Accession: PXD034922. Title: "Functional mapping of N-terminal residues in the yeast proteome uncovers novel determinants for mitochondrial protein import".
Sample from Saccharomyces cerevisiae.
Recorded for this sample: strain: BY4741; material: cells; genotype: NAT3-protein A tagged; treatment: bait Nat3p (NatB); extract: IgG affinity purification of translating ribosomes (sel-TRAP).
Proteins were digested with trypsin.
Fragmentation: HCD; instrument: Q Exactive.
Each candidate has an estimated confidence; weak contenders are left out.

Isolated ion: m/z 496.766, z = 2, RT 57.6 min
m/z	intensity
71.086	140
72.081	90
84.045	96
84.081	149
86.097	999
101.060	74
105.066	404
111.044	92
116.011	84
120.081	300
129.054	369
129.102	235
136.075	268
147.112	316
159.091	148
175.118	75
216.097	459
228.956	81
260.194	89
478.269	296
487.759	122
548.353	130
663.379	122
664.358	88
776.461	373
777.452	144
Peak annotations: 84.05 immonium Q-17 | 84.08 immonium K-17 | 86.10 immonium L/I | 129.10 y1-18 | 147.11 y1 | 159.09 immonium W | 216.10 b2 | 260.19 y2 | 478.27 y4 | 487.76 parent-18(2+) | 664.36 y5
Interpretation: QSLWSMLK
Posterior probability: 98%
Elemental formula: C45H73N11O12S
Calculated mass: 991.5161 Da
Measured neutral mass: 991.517 Da